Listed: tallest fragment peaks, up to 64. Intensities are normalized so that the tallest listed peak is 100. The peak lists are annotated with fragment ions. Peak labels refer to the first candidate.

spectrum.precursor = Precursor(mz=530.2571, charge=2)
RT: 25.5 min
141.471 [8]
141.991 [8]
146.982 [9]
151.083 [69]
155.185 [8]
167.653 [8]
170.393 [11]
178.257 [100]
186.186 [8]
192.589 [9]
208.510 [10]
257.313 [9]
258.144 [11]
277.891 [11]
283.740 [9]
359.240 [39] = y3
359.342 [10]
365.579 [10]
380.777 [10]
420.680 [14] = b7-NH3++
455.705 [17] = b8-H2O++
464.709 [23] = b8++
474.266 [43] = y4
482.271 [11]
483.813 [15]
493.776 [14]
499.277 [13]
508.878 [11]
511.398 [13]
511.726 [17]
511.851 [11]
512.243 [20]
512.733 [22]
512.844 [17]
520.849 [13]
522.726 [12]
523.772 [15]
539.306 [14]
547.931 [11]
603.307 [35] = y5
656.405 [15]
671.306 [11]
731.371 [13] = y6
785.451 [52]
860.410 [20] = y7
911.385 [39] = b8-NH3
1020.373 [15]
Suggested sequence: QAEQEDRAL
Probability correct: 0.99
Monoisotopic mass: 1058.4993 Da | Error: +0.4 ppm | Cleavages seen: 6 of 8 | Source protein: Vigilin (HDLBP, Q00341) | Protein positions: 1042-1050 | Organism: Homo sapiens | Measured neutral mass: 1058.500 Da

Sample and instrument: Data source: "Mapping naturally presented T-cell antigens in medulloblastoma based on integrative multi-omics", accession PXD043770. Species sampled: Homo sapiens. Tissue lysed in CHAPS buffer; HLA-I (W6/32) and HLA-II (Tü39/L243) immunoaffinity purification, TFA elution, ultrafiltration; some ZipTip C18 desalted, others direct injection; label-free DDA on Orbitrap Fusion Lumos. The sample: material: brain tumor tissue; clinical group: medulloblastoma; extract: HLA class I immunoprecipitation (W6/32). The experiment did not involve protease digestion of the sample. MS2 spectra: CID, acquired on Orbitrap Fusion Lumos.